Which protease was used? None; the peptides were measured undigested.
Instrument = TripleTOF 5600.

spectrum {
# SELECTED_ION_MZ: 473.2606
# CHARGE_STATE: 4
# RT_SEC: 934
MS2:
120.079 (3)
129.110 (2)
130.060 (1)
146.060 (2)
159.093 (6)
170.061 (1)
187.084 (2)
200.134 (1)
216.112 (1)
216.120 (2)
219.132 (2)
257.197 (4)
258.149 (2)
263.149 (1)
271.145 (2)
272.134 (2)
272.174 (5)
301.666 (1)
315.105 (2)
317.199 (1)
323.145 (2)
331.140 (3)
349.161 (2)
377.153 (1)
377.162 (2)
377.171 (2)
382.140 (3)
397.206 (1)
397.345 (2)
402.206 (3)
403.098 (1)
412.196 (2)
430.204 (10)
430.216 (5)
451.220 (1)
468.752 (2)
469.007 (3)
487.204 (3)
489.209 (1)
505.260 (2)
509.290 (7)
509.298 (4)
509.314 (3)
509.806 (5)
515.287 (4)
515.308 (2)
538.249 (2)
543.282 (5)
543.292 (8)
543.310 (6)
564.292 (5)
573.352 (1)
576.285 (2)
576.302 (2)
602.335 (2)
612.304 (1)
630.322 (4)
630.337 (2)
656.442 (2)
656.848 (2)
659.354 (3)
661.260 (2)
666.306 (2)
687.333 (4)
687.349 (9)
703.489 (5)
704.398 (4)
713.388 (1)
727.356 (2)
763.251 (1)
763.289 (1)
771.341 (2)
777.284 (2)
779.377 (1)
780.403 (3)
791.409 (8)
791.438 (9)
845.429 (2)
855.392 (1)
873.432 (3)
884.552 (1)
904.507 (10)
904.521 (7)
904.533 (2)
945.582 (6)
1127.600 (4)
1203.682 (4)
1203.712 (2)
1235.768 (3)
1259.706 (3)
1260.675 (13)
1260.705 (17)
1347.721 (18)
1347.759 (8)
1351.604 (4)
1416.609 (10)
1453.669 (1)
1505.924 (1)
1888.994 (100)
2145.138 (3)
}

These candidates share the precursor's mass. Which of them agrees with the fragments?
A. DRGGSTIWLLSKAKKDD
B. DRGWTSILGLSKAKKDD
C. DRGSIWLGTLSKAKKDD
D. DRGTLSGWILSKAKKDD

Candidate D: DRGTLSGWILSKAKKDD. Matched b and y ions stand at 12 for A, 7 for B, 7 for C and 17 for D.

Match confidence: confident
Ion assignments: 1347.72 (y(12)+), 1260.71 (y(11)+), 430.20 (b(4)+), 904.51 (y(8)+), 791.44 (y(7)+), 687.35 (b(7)+), 543.29 (b(5)+), 159.09 (immonium W), 509.81 (y(9)++ M+1), 1203.68 (y(10)+), 630.32 (b(6)+), 509.30 (y(9)++), 704.40 (y(6)+), 469.01 (parent-NH3++++), 659.35 (a(7)+), 331.14 (internal SGW), 402.21 (a(4)+), 873.43 (b(8)+), 258.15 (internal LSG), 468.75 (parent-H2O++++), 412.20 (b(4)-H2O+), 272.13 (b(2)+), 602.34 (y(10)++), 505.26 (y(4)+), 576.30 (y(5)+), 377.17 (y(3)+), 845.43 (a(8)+), 263.15 (b(5)-H2O++), 612.30 (b(6)-H2O+), 855.39 (b(8)-H2O+)